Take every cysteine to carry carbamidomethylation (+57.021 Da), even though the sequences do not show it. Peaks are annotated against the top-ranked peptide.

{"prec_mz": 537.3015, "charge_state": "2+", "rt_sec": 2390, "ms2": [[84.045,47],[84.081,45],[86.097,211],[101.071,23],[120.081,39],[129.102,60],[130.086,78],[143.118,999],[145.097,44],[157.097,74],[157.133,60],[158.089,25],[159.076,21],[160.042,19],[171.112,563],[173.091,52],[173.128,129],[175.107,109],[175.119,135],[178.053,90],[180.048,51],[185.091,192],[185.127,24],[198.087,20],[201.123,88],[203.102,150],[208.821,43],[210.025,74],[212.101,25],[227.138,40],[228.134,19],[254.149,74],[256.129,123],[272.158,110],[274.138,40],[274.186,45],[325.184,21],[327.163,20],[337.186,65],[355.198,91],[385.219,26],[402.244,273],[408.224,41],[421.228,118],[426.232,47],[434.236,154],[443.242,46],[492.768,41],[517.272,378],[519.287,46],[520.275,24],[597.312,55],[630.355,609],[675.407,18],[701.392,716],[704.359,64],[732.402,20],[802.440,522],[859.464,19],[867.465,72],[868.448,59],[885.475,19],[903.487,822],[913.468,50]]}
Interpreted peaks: 84.045 -> immonium Q-NH3 | 86.097 -> immonium L/I | 101.071 -> immonium Q | 143.118 -> a2+ | 145.097 -> int(TA-CO) | 157.133 -> int(AL-CO) | 158.089 -> y1-NH3+ | 171.112 -> b2+ | 173.091 -> int(TA) | 173.128 -> int(VT-CO) | 175.107 -> int(TT-CO) | 175.119 -> y1+ | 185.091 -> int(TT-H2O) | 185.127 -> int(AL) | 201.123 -> int(VT) | 203.102 -> int(TT) | 228.134 -> int(QV) | 254.149 -> b3-H2O+ | 256.129 -> int(TTA-H2O) | 272.158 -> b3+ | 274.138 -> int(TTA) | 274.186 -> y2+ | 355.198 -> b4-H2O+ | 385.219 -> y3-NH3+ | 402.244 -> y3+ | 426.232 -> b5-H2O+ | 443.242 -> y8-H2O++ | 517.272 -> y4+ | 630.355 -> y5+ | 701.392 -> y6+ | 802.440 -> y7+ | 885.475 -> y8-H2O+ | 903.487 -> y8+
Peptide call: AVTTALDQVR
Conf.: high, 99%
Other possibilities: none close
Chemical formula: C45H80N14O16
Calculated monoisotopic mass: 1072.5877 Da
Precursor mass error: +0.7 ppm
Explained intensity: 81%
Bonds covered: 8 of 9
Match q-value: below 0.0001
Measured neutral mass: 1072.588 Da

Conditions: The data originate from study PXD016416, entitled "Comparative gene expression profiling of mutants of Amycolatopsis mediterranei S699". Taxon: Amycolatopsis mediterranei S699. Recorded for this sample: material: cells. The enzyme used for digestion was trypsin. Which instrument? Q Exactive.